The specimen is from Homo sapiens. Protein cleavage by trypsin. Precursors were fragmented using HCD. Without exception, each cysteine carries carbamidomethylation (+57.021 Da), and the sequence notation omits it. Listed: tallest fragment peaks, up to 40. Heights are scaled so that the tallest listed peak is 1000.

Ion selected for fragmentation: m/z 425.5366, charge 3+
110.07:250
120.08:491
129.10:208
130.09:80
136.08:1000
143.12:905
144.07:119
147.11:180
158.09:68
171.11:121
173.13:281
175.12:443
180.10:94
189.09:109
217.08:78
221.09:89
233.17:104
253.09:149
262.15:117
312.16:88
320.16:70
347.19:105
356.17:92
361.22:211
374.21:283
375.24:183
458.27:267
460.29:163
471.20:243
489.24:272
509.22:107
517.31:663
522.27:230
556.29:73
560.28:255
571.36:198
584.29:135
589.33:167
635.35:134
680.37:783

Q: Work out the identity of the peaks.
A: y1 175.12; y3 374.21; y4 489.24; y5 560.28; b3 356.17; b4 471.20; b5 584.29; y1-NH3 158.09; a5 556.29; H immonium 110.07; F immonium 120.08

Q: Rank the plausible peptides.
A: FAHDLMADAQR (99%)

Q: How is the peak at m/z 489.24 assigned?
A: m/z 489.24 is y4: the last 4 residues (DAQR), charge 1+.

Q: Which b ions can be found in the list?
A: b3, b4 and b5.

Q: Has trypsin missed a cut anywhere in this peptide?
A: No missed sites.

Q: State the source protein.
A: Arylsulfatase A (ARSA, P15289), residues 204 to 214.